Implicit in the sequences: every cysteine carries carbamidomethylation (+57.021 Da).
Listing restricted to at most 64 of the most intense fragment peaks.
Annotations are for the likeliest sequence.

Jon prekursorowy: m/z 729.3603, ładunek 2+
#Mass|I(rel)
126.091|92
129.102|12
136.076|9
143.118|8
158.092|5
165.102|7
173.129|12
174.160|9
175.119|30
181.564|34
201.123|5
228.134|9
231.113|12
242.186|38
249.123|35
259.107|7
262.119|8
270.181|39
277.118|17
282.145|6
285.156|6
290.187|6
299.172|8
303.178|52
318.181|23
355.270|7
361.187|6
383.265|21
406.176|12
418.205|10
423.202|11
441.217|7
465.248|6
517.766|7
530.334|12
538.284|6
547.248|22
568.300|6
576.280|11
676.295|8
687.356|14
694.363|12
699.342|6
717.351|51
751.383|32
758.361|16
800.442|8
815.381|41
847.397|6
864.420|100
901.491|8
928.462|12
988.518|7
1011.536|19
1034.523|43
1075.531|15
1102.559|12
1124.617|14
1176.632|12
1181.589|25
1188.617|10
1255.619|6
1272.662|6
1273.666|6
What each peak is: 175.12 = y1, 303.18 = y2, 418.21 = y3, 547.25 = y4, 717.35 = y5, 864.42 = y6, 1034.52 = y7, 517.77 = y7^2+, 1181.59 = y8, 277.12 = b2, 158.09 = y1-17, 699.34 = y5-18, 847.40 = y6-17, 259.11 = b2-18, 406.18 = b3-18, 576.28 = b4-18, 249.12 = a2, 465.25 = internal-FFK[Acetyl], 126.09 = imm. K(ac)-17, 143.12 = imm. K(ac)
Shortlist: {"EFFK[Acetyl]FK[Acetyl]EDQR": 0.90}
Modified residues: acetylation on K4 and acetylation on K6; Elemental formula: C68H96N16O20; Calculated mass: 1456.6987 Da; Explained intensity: 49%; Bond coverage: 8 of 9; From protein: Protein transport protein SEC1 (SEC1, P30619); Position in protein: 644-653; Neutral mass: 1456.706 Da; Order taken from the database: E1-F2

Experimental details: Source organism: Saccharomyces cerevisiae. Recorded for this sample: material: cells; medium: medium lacking leucine and uracil. Proteins were digested with trypsin. Data were collected with HCD fragmentation on Orbitrap Eclipse.